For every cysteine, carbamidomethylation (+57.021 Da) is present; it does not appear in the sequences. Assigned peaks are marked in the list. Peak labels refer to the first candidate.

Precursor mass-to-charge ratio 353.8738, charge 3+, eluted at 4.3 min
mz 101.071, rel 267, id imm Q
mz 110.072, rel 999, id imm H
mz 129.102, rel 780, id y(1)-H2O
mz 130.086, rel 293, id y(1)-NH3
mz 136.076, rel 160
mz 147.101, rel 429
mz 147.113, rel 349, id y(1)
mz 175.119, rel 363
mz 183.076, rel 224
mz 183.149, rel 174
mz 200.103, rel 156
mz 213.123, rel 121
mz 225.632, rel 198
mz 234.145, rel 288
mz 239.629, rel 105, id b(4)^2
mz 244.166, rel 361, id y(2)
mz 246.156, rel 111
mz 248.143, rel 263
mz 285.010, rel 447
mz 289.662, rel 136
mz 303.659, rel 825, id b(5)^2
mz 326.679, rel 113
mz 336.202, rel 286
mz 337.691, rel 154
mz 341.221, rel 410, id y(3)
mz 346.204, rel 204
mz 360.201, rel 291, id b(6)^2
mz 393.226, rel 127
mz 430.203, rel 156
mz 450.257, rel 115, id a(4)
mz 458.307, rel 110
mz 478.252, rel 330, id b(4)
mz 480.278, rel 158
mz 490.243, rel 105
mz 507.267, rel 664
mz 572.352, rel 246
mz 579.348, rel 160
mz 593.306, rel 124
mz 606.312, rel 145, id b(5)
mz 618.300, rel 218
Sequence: RPSHQLPPK
Confidence: 0.99
Close rivals: none found
Modified residues: none; Matched intensity: 47%; Neutral mass: 1058.600 Da; Residues whose order the peaks leave open: R1-H4

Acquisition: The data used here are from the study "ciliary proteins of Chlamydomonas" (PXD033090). Species sampled: Chlamydomonas reinhardtii. The study asks how different transition zone proteins control the protein composition of cilia in Chlamydomonas reinhardtii. Cilia were isolated from wild type and three transition zone mutants (tctn1, cep290, nphp4) and profiled by label-free proteomics. Enzyme: trypsin. The mass spectrometer used was Q Exactive HF, with HCD as the fragmentation method.